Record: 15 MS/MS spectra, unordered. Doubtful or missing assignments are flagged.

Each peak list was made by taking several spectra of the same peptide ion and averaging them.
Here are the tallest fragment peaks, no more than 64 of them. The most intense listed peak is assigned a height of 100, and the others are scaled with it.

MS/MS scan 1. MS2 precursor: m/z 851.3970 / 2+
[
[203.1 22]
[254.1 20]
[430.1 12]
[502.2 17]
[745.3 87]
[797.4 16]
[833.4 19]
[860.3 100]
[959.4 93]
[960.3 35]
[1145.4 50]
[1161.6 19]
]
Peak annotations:
mz,ion
254.1,y2-H2O+
502.2,y4+
745.3,y6+
860.3,y7+
959.4,y8+
960.3,y8+ isotope
1145.4,y9+
Best hit: LVTENWVDGWDDPR
P(correct): 0.90
Stretches of unproven order: L1-N5, G9-W10, D11-R14

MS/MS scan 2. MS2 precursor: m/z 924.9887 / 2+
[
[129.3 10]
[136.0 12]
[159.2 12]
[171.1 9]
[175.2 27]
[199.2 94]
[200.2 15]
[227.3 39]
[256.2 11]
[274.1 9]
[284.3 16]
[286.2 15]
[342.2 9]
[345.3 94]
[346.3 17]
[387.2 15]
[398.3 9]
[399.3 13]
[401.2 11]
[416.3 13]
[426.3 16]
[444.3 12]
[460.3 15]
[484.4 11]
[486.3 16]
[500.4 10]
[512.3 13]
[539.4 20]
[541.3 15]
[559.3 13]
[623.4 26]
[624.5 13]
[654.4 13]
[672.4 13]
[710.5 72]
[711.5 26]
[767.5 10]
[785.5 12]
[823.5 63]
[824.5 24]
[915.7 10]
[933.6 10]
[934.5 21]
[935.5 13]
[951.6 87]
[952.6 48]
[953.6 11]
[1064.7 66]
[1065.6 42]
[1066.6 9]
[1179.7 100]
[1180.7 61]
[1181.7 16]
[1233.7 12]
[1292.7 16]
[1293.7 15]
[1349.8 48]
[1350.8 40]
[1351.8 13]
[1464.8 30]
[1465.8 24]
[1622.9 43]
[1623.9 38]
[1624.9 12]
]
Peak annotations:
mz,ion
136.0,immonium Y
175.2,y1+
199.2,a2+
227.3,b2+
256.2,a3+
284.3,b3+
345.3,y3+
460.3,y4+
500.4,b5+
539.4,b6-H2O+
623.4,y5+
624.5,y5+ isotope
710.5,y6+
711.5,y6+ isotope
767.5,b8-H2O+
785.5,b8+
823.5,y7+
824.5,y7+ isotope
933.6,y8-H2O+
934.5,y8-NH3+
935.5,y8-NH3+ isotope
951.6,y8+
952.6,y8+ isotope
1064.7,y9+
1065.6,y9+ isotope
1179.7,y10+
1180.7,y10+ isotope
1292.7,y11+
1293.7,y11+ isotope
1349.8,y12+
1350.8,y12+ isotope
1464.8,y13+
1465.8,y13+ isotope
1622.9,y15+
1623.9,y15+ isotope
Best hit: LIGTDGLDIQLSYDGLR
P(correct): 0.99
Stretches of unproven order: G15-L16

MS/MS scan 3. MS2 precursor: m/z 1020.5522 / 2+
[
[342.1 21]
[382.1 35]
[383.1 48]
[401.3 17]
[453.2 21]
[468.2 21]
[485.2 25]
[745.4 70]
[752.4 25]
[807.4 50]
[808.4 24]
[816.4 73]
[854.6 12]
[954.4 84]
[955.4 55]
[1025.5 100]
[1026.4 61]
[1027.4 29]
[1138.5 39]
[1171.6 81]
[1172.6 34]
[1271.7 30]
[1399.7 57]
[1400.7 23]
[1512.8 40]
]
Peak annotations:
mz,ion
382.1,b4-H2O+
383.1,b4-NH3+
745.4,y7+
752.4,b7-H2O+
816.4,y8+
1171.6,y11+
1172.6,y11+ isotope
1399.7,y13+
1400.7,y13+ isotope
1512.8,y14+
Best hit: QSALQLEVLEIAGNEINAK
P(correct): 0.90
Stretches of unproven order: Q1-Q5, E7-V8, L9-I11, G13-K19

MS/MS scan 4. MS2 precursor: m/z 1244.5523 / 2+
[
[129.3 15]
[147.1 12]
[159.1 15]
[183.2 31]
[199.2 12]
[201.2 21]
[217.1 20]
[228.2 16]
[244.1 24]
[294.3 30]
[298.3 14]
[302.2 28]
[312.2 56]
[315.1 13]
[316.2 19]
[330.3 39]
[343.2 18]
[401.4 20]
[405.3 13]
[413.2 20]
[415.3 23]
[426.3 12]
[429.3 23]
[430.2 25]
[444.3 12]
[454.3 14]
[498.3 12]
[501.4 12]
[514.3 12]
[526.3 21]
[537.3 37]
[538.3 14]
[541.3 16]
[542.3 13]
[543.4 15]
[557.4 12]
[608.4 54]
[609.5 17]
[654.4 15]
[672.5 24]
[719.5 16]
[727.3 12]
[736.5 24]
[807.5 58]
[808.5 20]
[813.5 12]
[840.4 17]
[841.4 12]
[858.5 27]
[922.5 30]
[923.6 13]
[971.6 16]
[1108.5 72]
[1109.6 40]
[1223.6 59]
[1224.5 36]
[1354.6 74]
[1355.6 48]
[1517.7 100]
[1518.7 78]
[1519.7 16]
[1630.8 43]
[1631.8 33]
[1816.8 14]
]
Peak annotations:
mz,ion
147.1,y1+
159.1,immonium W
183.2,b2-H2O+
201.2,b2+
294.3,y2+
302.2,a3+
312.2,b3-H2O+
330.3,b3+
401.4,a4+
405.3,y3-H2O+
429.3,b4+
537.3,y4+
538.3,y4+ isotope
557.4,b5+
608.4,y5+
609.5,y5+ isotope
654.4,b6-H2O+
672.5,b6+
719.5,y6-NH3+
736.5,y6+
807.5,y7+
808.5,y7+ isotope
840.4,b7-H2O+
858.5,b7+
922.5,y8+
923.6,y8+ isotope
971.6,b8+
1108.5,y10+
1109.6,y10+ isotope
1223.6,y11+
1224.5,y11+ isotope
1354.6,y12+
1355.6,y12+ isotope
1517.7,y13+
1518.7,y13+ isotope
1630.8,y14+
1631.8,y14+ isotope
1816.8,y15+
Best hit: LSEVQDWLYMDGEDAQANEFK
P(correct): 0.99
Stretches of unproven order: L1-S2, G12-E13, N18-E19

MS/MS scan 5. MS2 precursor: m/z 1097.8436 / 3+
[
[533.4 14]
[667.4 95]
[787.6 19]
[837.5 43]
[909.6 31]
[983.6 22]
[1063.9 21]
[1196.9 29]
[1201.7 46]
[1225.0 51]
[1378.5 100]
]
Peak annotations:
mz,ion
667.4,y7+
787.6,b6+
837.5,y9+
983.6,b9-NH3+
1063.9,y22-H2O++
1201.7,y13+
1225.0,y25++
1378.5,y28++
Best hit: NFQFYSGGVFDGPC[+57.0215]GTQLDHGVAAVGYGTAAK
P(correct): 0.60

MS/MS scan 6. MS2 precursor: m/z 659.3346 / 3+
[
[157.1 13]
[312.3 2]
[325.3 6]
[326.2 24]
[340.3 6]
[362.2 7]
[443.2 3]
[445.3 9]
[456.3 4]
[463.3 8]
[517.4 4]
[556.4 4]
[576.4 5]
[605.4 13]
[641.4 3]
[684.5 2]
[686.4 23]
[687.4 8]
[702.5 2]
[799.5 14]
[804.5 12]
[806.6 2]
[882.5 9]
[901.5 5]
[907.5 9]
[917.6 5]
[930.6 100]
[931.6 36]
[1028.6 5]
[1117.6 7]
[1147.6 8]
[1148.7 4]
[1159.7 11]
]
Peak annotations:
mz,ion
325.3,b3-H2O+
326.2,b3-NH3+
456.3,b4-H2O+
605.4,y5+
686.4,b12++ or b6-H2O+
702.5,y6-H2O+
799.5,b7-H2O+
901.5,b8-NH3+
930.6,y8+
931.6,y8+ isotope
1028.6,b9-H2O+
1159.7,y10+
Best hit: QITMDDLTKPLDEESIK
P(correct): 0.60

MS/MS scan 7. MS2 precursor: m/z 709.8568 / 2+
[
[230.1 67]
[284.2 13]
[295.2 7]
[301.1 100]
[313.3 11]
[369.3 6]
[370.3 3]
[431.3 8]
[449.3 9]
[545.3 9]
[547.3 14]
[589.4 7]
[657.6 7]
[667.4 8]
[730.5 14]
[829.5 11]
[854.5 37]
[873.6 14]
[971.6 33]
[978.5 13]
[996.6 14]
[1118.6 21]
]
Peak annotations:
mz,ion
230.1,b2+
284.2,b3-NH3+
301.1,b3+
431.3,b4-NH3+
547.3,b5+
667.4,b6-NH3+
854.5,y7-H2O+
971.6,y8+
978.5,b9-H2O+
996.6,b9+
1118.6,y9+
Best hit: NDAFVHPQSIYK
P(correct): 0.90
Stretches of unproven order: N1-D2, H6-S9, I10-K12

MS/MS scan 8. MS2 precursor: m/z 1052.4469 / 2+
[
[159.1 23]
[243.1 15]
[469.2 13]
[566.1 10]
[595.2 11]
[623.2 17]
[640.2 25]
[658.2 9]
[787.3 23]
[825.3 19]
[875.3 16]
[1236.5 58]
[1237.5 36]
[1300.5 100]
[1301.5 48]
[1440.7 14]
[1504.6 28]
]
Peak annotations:
mz,ion
159.1,immonium W
640.2,b6-NH3+
787.3,b7-NH3+
825.3,y6+
1300.5,y10+
1301.5,y10+ isotope
1504.6,y12+
Best hit: NGQNWGFPTYNWEEM[+15.9949]SK
P(correct): 0.35
Could also be: NGQNWGFPTYNW[+15.9949]EEMSK, probability 0.25

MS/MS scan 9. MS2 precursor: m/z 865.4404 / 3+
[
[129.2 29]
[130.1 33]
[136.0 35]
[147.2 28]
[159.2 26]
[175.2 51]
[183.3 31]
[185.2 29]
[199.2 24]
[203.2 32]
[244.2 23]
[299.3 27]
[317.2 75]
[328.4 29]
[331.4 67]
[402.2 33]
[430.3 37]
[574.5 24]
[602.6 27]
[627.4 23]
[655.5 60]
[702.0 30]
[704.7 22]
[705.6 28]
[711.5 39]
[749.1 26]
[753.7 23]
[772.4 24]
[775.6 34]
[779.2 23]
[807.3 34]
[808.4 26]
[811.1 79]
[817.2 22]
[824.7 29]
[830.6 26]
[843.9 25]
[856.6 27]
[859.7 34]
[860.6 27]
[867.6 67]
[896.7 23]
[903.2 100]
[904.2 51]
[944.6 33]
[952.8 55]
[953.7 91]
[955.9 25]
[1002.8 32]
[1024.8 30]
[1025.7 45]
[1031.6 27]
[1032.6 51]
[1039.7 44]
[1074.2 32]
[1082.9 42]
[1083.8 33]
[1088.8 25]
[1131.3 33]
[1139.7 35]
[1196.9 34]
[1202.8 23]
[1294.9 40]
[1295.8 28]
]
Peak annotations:
mz,ion
129.2,y1-H2O+
147.2,y1+
159.2,b3++
175.2,a2+
185.2,b2-H2O+
203.2,b2+
244.2,y4++
299.3,b3-H2O+
317.2,b3+
430.3,b4+
574.5,y5+
711.5,y6+
779.2,b22+++
817.2,y15++ or b23+++
824.7,y7+
859.7,prec-H2O+++
953.7,y8+ or y18++
1024.8,y9+
1082.9,y20++
1139.7,y21++
1196.9,y22++
Best hit: MANLC[+57.0215]VVSSHTVN[+0.9840]GVAELHSNILK
P(correct): 0.99
Stretches of unproven order: M1-A2, C5-V15, A16-E17, N21-I22

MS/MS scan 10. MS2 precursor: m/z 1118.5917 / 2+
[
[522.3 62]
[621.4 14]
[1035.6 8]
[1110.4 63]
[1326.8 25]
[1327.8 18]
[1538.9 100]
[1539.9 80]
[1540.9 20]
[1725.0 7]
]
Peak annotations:
mz,ion
522.3,y4+
621.4,y5+
1035.6,y9+
1326.8,y12+
1327.8,y12+ isotope
1538.9,y14+
1539.9,y14+ isotope
Best hit: QLVATGKPDSFGGPFLVPSYR
P(correct): 0.90
Stretches of unproven order: Q1-K7, P8-D9, S10-G12, G13-L16, P18-R21

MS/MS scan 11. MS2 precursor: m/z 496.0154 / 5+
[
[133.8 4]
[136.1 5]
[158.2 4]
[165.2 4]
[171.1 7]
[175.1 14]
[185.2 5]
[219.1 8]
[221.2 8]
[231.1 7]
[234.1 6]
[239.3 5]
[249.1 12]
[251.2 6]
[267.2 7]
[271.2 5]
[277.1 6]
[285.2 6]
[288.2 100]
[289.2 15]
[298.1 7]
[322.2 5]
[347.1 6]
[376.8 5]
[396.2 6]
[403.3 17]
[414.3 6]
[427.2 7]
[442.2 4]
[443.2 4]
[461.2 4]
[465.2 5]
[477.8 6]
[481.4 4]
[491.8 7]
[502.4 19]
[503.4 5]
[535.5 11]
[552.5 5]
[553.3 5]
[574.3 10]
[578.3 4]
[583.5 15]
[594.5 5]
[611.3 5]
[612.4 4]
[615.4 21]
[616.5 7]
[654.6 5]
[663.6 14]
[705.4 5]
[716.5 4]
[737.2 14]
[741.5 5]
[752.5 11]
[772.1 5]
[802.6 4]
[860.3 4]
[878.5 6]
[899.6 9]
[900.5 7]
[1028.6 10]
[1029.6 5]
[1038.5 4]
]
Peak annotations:
mz,ion
158.2,y1-NH3+
175.1,y1+
271.2,y2-NH3+
288.2,y2+
376.8,y6++
403.3,y3+
502.4,y4+
503.4,y4+ isotope
535.5,y12+++
583.5,y9++
611.3,b5-H2O+
615.4,y5+
616.5,y5+ isotope
663.6,y10++
737.2,y11++
752.5,y6+
802.6,y12++
899.6,y7+
1028.6,y8+
1029.6,y8+ isotope
Best hit: NEHM[+15.9949]TEDMFC[+57.0215]HEFHLVDLR
P(correct): 0.80
Could also be: NEHMTEDM[+15.9949]FC[+57.0215]HEFHLVDLR, probability 0.15

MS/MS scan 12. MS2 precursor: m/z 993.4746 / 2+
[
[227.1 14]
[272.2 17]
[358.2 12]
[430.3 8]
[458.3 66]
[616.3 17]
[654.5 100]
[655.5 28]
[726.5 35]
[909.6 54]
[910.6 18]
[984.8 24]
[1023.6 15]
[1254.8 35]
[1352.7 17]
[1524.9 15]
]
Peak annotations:
mz,ion
227.1,b2-NH3+
358.2,b3-NH3+
458.3,y4+
616.3,b6-H2O+
654.5,y6+
655.5,y6+ isotope
909.6,y9+
910.6,y9+ isotope
984.8,prec-H2O++
1352.7,y13+
1524.9,y15+
Best hit: QDMSGDVAC[+57.0215]LAIAPVPEGR
P(correct): 0.90
Stretches of unproven order: Q1-S4, G5-D6, V7-L10, A11-A13, P14-V15, P16-R19

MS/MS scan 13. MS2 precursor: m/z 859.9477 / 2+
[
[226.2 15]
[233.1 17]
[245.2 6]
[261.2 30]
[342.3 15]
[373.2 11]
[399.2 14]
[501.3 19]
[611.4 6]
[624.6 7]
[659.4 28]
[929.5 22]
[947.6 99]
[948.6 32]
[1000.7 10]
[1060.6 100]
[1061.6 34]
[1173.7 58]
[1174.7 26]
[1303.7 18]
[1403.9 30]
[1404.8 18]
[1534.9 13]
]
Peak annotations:
mz,ion
261.2,y2+
373.2,y3-NH3+
399.2,b4-H2O+
501.3,y4-H2O+
659.4,b6+
929.5,y8-H2O+
947.6,y8+
948.6,y8+ isotope
1000.7,b9+
1060.6,y9+
1061.6,y9+ isotope
1173.7,y10+
1174.7,y10+ isotope
1403.9,y12+
1404.8,y12+ isotope
1534.9,y13+
Best hit: LAMTELIEVISEENK
P(correct): 0.99
Stretches of unproven order: L1-A2, T4-E5, E8-V9, I10-E13, N14-K15

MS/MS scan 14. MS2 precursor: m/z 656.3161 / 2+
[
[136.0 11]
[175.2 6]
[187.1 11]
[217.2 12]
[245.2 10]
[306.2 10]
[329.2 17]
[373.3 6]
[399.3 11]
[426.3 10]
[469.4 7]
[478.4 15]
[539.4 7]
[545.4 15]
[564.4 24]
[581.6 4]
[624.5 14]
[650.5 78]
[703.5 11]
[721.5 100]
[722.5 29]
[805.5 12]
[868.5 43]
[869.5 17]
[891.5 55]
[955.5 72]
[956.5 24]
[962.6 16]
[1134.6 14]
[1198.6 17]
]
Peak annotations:
mz,ion
329.2,a4+
426.3,b5-H2O+
469.4,y9-H2O++
478.4,y9++
545.4,y5-H2O+
650.5,y6+
703.5,y7-H2O+
721.5,y7+
722.5,y7+ isotope
868.5,y8+
869.5,y8+ isotope
955.5,y9+
956.5,y9+ isotope
1198.6,y12+
Best hit: LGDASM[+15.9949]ASPFTAK
P(correct): 0.90
Stretches of unproven order: G2-A4, S8-K13

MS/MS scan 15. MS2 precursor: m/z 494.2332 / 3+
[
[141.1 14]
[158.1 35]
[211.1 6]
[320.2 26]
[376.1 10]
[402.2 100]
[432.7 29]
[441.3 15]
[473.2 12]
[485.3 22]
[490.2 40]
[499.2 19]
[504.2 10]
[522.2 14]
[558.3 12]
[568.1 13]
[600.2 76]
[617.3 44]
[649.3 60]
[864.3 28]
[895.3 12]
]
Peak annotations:
mz,ion
158.1,y1-NH3+
320.2,a3+
402.2,y4+
432.7,b7++
485.3,b4+
499.2,y9++
558.3,y10-H2O++ or a5+
568.1,b5-H2O+
600.2,y6-NH3+
617.3,y6+
864.3,b7+
895.3,y8+
Best hit: M[+15.9949]LSHTYDQSLGGR
P(correct): 0.90
Stretches of unproven order: M1-H4, Y6-D7, Q8-S9, L10-R13

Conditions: The origin of the sample is Zea mays. Frag. method: HCD. The fragment scans are low resolution (about ±0.5 m/z).